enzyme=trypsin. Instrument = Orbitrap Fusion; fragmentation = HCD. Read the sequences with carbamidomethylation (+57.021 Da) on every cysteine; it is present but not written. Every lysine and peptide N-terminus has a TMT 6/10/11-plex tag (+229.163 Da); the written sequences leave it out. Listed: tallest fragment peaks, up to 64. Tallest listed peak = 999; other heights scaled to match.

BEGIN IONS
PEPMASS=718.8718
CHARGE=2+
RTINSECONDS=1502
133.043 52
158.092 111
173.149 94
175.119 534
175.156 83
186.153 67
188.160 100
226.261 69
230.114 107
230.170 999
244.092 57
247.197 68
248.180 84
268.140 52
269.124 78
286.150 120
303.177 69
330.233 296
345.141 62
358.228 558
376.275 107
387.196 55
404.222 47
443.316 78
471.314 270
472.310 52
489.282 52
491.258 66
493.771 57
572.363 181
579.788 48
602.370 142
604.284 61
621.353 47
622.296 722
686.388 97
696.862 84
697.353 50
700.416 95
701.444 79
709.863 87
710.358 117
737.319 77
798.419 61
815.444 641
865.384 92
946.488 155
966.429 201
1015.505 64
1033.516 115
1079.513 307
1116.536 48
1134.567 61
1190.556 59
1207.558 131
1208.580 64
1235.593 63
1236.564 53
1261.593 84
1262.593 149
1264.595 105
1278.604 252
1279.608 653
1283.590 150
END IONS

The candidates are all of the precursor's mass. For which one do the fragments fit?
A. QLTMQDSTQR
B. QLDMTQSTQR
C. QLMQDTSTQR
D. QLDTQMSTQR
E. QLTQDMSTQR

Select E (QLTQDMSTQR). Ion types: b and y; matched: 13 for A, 11 for B, 11 for C, 13 for D and 17 for E.

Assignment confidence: 0.99
Annotation:
y1-NH3: 158.09
y1: 175.12
TQ internal: 230.11
whole tag: 230.17
QD internal: 244.09
y2-NH3: 286.15
y2: 303.18
a1: 330.23
TQD internal: 345.14
b1: 358.23
y3-NH3: 387.20
y3: 404.22
a2: 443.32
b2: 471.31
y4: 491.26
b3: 572.36
y5-H2O: 604.28
y5: 622.30
b4: 700.42
precursor-H2O++: 709.86
precursor-NH3++: 710.36
y6: 737.32
b5-NH3: 798.42
b5: 815.44
y7: 865.38
b6: 946.49
y8: 966.43
b7-H2O: 1015.51
b7: 1033.52
y9: 1079.51
b8: 1134.57